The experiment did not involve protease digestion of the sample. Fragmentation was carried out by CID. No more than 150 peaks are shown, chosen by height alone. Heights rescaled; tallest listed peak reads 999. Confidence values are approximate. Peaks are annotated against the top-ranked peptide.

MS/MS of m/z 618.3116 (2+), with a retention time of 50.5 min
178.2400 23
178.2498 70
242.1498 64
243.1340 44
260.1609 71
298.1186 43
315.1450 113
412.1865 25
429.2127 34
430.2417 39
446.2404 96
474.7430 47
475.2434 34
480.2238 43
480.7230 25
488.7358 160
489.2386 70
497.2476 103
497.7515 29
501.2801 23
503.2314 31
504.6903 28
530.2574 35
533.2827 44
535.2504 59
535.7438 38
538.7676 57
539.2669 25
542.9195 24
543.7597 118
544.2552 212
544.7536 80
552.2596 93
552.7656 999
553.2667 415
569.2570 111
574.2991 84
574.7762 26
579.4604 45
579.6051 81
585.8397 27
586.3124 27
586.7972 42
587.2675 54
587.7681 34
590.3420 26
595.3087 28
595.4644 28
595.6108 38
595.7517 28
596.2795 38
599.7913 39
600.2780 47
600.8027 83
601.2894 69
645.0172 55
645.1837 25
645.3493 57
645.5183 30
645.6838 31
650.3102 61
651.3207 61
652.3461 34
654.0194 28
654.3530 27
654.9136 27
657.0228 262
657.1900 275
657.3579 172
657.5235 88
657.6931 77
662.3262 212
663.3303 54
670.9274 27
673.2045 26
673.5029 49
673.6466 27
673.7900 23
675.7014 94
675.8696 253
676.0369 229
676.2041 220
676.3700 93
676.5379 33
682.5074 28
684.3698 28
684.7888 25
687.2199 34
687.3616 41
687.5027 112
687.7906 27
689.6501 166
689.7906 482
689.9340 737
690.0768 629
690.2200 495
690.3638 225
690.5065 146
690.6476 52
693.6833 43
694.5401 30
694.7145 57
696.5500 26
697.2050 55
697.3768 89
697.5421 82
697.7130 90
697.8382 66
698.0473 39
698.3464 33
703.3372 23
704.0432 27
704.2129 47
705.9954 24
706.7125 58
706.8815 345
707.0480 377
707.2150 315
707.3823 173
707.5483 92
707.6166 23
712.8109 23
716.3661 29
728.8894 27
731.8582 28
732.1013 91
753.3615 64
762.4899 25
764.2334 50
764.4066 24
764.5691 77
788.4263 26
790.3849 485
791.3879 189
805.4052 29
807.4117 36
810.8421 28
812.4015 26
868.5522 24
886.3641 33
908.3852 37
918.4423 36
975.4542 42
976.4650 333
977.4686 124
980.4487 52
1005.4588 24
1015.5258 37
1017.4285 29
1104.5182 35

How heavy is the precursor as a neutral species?
The expression (m/z − 1.00728) × 2 evaluates to 1234.609 Da.

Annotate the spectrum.
y2-H2O+ (242.1498); y2-NH3+ (243.1340); y2+ (260.1609); y3-NH3+ (429.2127); y3+ (446.2404); b7-NH3++ (480.2238); b7-NH3++ isotope (480.7230); b7++ (488.7358); b7++ isotope (489.2386); b4+ (533.2827); b8-H2O++ (543.7597); b8-NH3++ (544.2552); b8-NH3++ isotope (544.7536); b8++ (552.7656); b8++ isotope (553.2667); y4+ (574.2991); b5+ (662.3262); b5+ isotope (663.3303); y5+ (703.3372); b6+ (790.3849); b6+ isotope (791.3879); b7+ (976.4650); b7+ isotope (977.4686); y7+ (980.4487); b8+ (1104.5182)

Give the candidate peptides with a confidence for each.
#1 VRNYEQWQL (secure)

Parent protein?
E3 ubiquitin-protein ligase Itchy homolog (ITCH, Q96J02), residues 394 to 402.

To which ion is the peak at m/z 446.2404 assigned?
Ion y3+ is the peak at m/z 446.2404: the last 3 residues (WQL), charge 1+.

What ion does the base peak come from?
That peak, m/z 552.7656, is b8++: the first 8 residues (VRNYEQWQ), charge 2+.